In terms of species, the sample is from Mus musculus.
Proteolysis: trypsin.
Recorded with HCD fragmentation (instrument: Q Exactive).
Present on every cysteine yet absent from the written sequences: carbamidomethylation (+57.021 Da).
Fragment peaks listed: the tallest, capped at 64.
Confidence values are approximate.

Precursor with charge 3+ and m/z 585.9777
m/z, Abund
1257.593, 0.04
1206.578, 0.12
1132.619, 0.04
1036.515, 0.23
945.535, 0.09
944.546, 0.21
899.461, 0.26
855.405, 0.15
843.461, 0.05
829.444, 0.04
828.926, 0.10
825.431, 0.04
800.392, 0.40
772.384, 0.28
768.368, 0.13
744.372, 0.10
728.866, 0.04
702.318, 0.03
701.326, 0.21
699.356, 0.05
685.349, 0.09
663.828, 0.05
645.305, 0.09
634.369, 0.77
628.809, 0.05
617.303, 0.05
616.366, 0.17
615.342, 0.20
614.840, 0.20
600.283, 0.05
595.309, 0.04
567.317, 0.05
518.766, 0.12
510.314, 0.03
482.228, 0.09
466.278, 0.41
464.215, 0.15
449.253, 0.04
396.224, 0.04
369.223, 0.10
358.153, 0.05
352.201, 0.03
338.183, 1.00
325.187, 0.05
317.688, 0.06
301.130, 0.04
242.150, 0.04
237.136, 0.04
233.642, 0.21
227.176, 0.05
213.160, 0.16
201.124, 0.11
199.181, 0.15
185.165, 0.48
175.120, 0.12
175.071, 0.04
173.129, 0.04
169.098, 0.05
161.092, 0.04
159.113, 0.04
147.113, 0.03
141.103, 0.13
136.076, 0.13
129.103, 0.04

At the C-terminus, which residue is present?
R, arginine.

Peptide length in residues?
Residue count: 15.

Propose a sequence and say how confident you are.
VLSSLGYHVVTFDYR, 99%

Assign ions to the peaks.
{"imm. Y": 136.076, "int(LS-28)": 173.129, "int(SS)": 175.071, "y1": 175.120, "a2": 185.165, "int(LS)": 201.124, "b2": 213.160, "int(HV)": 237.136, "int(YH)": 301.130, "y2": 338.183, "int(GYH)": 358.153, "y8(2+)": 518.766, "y4": 600.283, "y10(2+)": 628.809, "y11(2+)": 685.349, "y5": 701.326, "y12(2+)": 728.866, "y13(2+)": 772.384, "y6": 800.392, "y14(2+)": 828.926, "y7": 899.461, "y8": 1036.515}